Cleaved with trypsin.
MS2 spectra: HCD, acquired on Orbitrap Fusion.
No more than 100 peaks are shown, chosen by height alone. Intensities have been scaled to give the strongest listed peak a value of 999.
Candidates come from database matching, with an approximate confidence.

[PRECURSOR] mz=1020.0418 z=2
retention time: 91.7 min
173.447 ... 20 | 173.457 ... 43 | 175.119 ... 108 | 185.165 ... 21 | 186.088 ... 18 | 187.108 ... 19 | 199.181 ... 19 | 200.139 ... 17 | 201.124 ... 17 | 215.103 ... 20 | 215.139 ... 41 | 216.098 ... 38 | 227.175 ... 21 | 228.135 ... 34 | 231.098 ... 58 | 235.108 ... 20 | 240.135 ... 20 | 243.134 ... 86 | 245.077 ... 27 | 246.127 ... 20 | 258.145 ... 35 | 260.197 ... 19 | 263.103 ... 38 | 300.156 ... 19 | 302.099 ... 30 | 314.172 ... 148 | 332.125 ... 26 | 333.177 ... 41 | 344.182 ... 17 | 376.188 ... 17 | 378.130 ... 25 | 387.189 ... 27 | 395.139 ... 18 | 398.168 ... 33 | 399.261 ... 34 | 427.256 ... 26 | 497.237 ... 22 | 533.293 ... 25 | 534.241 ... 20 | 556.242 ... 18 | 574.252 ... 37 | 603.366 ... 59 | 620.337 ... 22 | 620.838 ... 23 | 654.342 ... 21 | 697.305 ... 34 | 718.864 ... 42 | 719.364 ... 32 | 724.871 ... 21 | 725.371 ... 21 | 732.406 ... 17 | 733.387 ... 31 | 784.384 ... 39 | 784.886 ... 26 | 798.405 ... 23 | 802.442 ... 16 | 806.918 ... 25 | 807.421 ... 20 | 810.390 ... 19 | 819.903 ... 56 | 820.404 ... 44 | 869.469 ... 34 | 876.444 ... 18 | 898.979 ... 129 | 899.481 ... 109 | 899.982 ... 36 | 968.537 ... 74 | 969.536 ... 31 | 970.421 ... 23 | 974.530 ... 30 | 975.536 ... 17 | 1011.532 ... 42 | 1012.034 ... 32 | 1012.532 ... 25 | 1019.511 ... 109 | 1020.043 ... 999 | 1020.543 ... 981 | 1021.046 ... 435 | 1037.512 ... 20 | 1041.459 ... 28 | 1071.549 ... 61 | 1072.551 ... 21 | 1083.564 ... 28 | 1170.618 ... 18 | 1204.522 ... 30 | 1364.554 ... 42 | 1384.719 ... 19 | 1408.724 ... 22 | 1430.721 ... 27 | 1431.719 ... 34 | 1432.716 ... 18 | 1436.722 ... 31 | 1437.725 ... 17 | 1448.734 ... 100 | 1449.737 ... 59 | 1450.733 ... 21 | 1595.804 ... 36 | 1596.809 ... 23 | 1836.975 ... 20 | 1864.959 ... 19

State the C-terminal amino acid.
Arginine (R)

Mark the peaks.
* 175.12 = y1 +R
* 603.37 = y5
* 732.41 = y6 +E
* 869.47 = y7 +H
* 968.54 = y8 +V
* 1083.56 = y9 +D
* 620.34 = y10^2+ +R
* 733.39 = y12^2+ +PE
* 806.92 = y13^2+ +F
* 898.98 = y15^2+ +AI
* 243.13 = b2 +LE
* 314.17 = b3 +A
* 427.26 = b4 +I
* 1071.55 = b9
* 1170.62 = b10 +V
* 654.34 = b11^2+ +H
* 1436.72 = b12 +E
* 718.86 = b12^2+
* 784.38 = b13^2+ +M
* 819.90 = b14^2+ +A
* 876.44 = b15^2+ +L
* 1864.96 = b16 +I
* 1448.73 = y12-NH3
* 724.87 = y12-NH3^2+
* 1595.80 = y13-NH3
* 798.41 = y13-NH3^2+
* 215.14 = a2
* 399.26 = a4
* 1408.72 = a12
* 1836.98 = a16
* 1011.53 = parent-NH3^2+
* 1020.04 = parent^2+
* 187.11 = DV-CO internal
* 199.18 = LI-CO internal
* 215.10 = DV internal
* 227.18 = LI internal
* 332.13 = EMA internal
* 620.84 = y10^2+ 13C
* 719.36 = b12^2+ 13C
* 725.37 = y12-NH3^2+ 13C
* 784.89 = b13^2+ 13C
* 807.42 = y13^2+ 13C
* 820.40 = b14^2+ 13C
* 899.48 = y15^2+ 13C
* 899.98 = y15^2+ 13C2
* 969.54 = y8 13C
* 1012.03 = parent-NH3^2+ 13C
* 1012.53 = parent-NH3^2+ 13C2
* 1020.54 = parent^2+ 13C
* 1021.05 = parent^2+ 13C2
* 1072.55 = b9 13C
* 1437.73 = b12 13C
* 1449.74 = y12-NH3 13C
* 1450.73 = y12-NH3 13C2
* 1596.81 = y13-NH3 13C

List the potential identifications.
LEAIFPERDVHEMALIR
Assignment confidence: 0.99

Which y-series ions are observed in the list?
y1, y5, y6, y7, y8, y9, y10, y12, y13 and y15.

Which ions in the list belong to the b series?
b2, b3, b4, b9, b10, b11, b12, b13, b14, b15 and b16.

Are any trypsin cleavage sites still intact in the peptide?
The sequence shows 1: after R8.

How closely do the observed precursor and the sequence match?
m/z (calc) = 1020.0408; error = +1.0 ppm.